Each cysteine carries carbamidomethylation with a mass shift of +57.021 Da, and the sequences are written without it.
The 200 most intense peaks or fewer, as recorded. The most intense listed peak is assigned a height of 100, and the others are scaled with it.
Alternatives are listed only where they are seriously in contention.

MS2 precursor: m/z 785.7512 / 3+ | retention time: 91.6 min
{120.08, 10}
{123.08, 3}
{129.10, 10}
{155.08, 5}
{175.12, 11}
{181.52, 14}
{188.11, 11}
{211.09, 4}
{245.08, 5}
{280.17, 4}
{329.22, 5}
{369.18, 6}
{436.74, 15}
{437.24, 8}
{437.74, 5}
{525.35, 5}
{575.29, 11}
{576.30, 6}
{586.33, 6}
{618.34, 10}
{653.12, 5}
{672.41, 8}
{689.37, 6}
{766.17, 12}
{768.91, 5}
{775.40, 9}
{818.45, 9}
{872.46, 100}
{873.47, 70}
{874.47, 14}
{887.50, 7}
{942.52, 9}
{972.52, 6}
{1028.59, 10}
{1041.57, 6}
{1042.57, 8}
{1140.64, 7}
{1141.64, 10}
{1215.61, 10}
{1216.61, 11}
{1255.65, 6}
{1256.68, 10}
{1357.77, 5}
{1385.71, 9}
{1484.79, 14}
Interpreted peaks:
mz,ion
175.12,y1 +R
575.29,y4 +WVD
775.40,y6 +SI
872.46,y7 +P
436.74,y7 2+
1215.61,y10 +DEV
329.22,b3 +KLS
525.35,b5 +PV
672.41,b6 +F
887.50,b9 +TGG
1041.57,b11 +PG
1140.64,b12 +V
155.08,internal-GP
245.08,internal-DE
369.18,internal-PGVD
120.08,immonium F
437.24,y7 2+ isotope
437.74,y7 2+ 2nd isotope
576.30,y4 isotope
873.47,y7 isotope
874.47,y7 2nd isotope
1042.57,b11 isotope
1141.64,b12 isotope
1216.61,y10 isotope
First choice: KLSPVFTGGPGVDEVPSIWVDR - 99%
Mods: none | Formula: C108H167N27O32 | Monoisotopic mass: 2354.2270 Da | Mass error: +2.0 ppm | Cleavages seen: 10 of 21 | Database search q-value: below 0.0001 | Observed mass: 2354.232 Da

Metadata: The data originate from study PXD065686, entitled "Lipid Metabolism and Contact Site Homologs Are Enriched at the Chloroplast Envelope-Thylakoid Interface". Species: Lathyrus oleraceus. Recorded for this sample: material: chloroplast membrane fraction; extract: sucrose gradient membrane fraction, in-gel tryptic digest. The proteins had been digested by trypsin. The spectra were recorded on Orbitrap Eclipse.